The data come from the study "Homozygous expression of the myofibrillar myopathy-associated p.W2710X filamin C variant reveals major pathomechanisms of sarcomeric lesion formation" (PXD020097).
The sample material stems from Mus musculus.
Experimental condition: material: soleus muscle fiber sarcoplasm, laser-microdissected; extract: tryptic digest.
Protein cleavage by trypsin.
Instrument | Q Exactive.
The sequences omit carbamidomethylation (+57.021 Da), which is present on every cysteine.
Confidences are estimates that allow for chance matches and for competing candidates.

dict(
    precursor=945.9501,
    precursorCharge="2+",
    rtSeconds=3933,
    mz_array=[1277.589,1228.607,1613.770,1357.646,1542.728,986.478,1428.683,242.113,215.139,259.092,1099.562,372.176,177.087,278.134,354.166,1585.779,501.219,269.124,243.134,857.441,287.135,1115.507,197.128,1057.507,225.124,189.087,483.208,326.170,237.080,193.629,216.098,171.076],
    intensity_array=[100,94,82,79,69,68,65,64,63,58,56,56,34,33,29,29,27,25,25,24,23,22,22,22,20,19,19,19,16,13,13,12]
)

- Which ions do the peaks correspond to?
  [(177.087, "y2"), (278.134, "y3"), (1277.589, "y13"), (243.134, "b2"), (372.176, "b3"), (501.219, "b4"), (986.478, "b8"), (1099.562, "b9"), (1228.607, "b10"), (1357.646, "b11"), (1428.683, "b12"), (1542.728, "b14"), (1613.770, "b15"), (225.124, "b2-H2O"), (354.166, "b3-H2O"), (483.208, "b4-H2O"), (215.139, "a2"), (1585.779, "a15"), (171.076, "int(TS-H2O)"), (189.087, "int(TS)"), (259.092, "int(EE)"), (287.135, "int(GGAT)")]

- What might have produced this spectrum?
  1) ELEEISERLEEAGGATSA (confidence 99%)

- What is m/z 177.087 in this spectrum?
  The ion at m/z 177.087 is y2, corresponding to the last 2 residues (SA), charge 1+.

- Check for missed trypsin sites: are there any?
  After R8; 1 in total.